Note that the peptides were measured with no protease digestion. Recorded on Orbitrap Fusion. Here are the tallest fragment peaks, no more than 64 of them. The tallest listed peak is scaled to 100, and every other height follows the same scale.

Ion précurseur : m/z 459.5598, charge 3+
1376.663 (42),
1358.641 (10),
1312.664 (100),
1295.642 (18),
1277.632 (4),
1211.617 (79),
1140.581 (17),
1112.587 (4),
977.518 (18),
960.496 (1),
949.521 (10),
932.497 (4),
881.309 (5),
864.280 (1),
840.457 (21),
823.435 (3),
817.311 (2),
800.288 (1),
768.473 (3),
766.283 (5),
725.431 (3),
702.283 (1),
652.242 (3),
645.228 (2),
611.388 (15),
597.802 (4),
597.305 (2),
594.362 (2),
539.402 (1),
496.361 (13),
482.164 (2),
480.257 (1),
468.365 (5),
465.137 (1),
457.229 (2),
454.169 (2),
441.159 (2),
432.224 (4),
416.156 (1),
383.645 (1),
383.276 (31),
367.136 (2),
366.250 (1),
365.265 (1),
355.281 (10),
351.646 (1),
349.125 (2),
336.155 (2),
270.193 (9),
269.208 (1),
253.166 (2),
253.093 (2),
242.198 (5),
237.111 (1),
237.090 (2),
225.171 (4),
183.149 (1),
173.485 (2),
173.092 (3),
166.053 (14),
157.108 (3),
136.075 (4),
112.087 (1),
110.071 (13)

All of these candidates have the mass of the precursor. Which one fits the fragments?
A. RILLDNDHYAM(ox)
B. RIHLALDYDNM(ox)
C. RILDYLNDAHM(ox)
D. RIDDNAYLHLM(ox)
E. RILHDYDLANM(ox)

Best fit: A

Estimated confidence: confident, 99%
Explained peaks: {"166.053": "y1", "237.090": "y2", "652.242": "y5", "766.283": "y6", "383.645": "y6^2+", "881.309": "y7", "441.159": "y7^2+", "270.193": "b2", "383.276": "b3", "496.361": "b4", "611.388": "b5", "725.431": "b6", "840.457": "b7", "977.518": "b8", "1140.581": "b9", "1211.617": "b10", "173.092": "y2-CH4SO", "336.155": "y3-CH4SO", "702.283": "y6-CH4SO", "351.646": "y6-CH4SO^2+", "817.311": "y7-CH4SO", "864.280": "y7-NH3", "253.166": "b2-NH3", "365.265": "b3-H2O", "366.250": "b3-NH3", "594.362": "b5-NH3", "823.435": "b7-NH3", "960.496": "b8-NH3", "480.257": "b8-H2O^2+", "597.305": "b10-H2O^2+", "597.802": "b10-NH3^2+", "242.198": "a2", "355.281": "a3", "468.365": "a4", "949.521": "a8", "1112.587": "a9", "1376.663": "prec", "253.093": "int. DH", "367.136": "int. NDH", "416.156": "int. DHY", "482.164": "int. DNDH", "110.071": "imm H", "112.087": "imm R-NH3", "136.075": "imm Y"}